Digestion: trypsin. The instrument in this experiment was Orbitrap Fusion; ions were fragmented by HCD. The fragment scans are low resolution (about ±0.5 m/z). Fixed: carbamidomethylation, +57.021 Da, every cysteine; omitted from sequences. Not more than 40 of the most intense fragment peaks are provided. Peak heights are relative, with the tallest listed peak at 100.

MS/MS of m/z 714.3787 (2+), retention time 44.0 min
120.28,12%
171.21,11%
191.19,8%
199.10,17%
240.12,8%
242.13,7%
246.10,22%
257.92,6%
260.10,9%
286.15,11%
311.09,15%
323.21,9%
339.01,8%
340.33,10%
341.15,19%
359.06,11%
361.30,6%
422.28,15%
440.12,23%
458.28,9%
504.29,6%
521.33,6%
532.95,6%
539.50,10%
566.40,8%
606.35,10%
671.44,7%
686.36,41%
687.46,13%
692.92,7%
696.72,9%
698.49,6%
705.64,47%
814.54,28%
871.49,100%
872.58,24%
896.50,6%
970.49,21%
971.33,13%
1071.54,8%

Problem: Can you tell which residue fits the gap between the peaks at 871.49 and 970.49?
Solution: The separation is 99.00, consistent with valine (V) at residue mass 99.07.

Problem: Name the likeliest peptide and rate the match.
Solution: VVSATVGGAPLDDAR
Match probability: 0.99

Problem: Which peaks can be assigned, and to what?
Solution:
y9: 871.49
prec-18^2: 705.64
y6: 686.36
y8: 814.54
y9+i: 872.58
b5-18: 440.12
y2: 246.10
y10: 970.49
b2: 199.10
y6+i: 687.46
y10+i: 971.33
b3: 286.15
a2: 171.21
y13-18^2: 606.35
b5: 458.28
y11: 1071.54
b8: 671.44
y3: 361.30

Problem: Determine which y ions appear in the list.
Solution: y2, y3, y6, y8, y9, y10 and y11.